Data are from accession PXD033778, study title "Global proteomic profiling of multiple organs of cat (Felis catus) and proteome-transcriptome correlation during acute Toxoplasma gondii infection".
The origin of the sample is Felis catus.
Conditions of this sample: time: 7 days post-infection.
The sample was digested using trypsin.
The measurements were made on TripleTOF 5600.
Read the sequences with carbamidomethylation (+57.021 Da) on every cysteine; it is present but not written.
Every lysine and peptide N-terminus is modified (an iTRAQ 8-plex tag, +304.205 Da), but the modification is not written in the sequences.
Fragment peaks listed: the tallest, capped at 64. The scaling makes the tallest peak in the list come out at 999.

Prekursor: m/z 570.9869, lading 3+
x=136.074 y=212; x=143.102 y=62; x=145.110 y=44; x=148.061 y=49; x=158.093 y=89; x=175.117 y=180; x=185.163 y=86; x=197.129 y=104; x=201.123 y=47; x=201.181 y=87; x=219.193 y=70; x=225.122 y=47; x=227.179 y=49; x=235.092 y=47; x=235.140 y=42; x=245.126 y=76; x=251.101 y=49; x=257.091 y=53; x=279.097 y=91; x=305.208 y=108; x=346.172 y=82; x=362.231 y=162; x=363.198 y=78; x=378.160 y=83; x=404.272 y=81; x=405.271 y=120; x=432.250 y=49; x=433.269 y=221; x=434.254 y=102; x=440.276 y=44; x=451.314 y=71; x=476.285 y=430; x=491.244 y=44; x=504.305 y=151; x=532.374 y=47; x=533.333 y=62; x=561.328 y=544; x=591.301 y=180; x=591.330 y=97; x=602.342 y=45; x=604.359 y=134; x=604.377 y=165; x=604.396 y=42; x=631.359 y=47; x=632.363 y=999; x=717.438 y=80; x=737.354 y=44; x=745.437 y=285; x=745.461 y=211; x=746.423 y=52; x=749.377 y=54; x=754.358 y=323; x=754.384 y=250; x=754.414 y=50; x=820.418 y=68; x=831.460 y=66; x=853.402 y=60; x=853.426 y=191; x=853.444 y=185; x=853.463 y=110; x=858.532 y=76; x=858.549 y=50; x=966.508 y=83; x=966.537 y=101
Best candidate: GAAGALLVYDITSR 0.99
Modified residues: only the fixed ones; Monoisotopic mass: 1709.9619 Da; Precursor mass error: -13.4 ppm; Matched intensity: 57%; Backbone bonds with an ion: 12 of 13; Residues whose order the peaks leave open: T12-S13
Peak identities: Imm-Y = 136.07 | y1-NH3 = 158.09 | y1 = 175.12 | y2-NH3 = 245.13 | internal-YD-CO = 251.10 | internal-YD = 279.10 | y3-NH3 = 346.17 | b1 = 362.23 | y3 = 363.20 | a2 = 405.27 | b2 = 433.27 | y4 = 476.29 | b3 = 504.31 | a4 = 533.33 | b4 = 561.33 | y5 = 591.30 | b5 = 632.36 | y6-NH3 = 737.35 | b6 = 745.46 | y6 = 754.38 | y7 = 853.44 | b7 = 858.53 | y8 = 966.54